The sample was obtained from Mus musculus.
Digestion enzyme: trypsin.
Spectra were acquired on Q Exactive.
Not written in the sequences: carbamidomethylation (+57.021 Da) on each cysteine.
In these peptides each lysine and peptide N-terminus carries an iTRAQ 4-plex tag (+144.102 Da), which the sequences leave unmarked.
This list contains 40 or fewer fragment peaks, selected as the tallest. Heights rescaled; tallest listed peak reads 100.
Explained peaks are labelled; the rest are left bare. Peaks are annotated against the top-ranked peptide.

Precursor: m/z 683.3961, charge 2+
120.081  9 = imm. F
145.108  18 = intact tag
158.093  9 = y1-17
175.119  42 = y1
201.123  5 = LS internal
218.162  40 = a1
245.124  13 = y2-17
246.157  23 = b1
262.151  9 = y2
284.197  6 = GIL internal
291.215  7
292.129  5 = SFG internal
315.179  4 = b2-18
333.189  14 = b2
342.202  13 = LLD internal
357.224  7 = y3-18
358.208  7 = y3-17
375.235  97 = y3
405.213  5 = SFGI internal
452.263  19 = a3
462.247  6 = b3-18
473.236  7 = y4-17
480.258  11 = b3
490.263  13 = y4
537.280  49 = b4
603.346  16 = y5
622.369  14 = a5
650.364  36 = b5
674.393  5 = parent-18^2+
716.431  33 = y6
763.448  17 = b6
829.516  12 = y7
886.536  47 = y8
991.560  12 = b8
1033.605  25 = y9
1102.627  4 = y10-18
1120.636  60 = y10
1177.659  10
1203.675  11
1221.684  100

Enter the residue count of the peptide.
11 amino acid residues.

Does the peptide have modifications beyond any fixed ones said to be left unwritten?
Nope.

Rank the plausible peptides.
1) TSFGILLDLSR - 0.99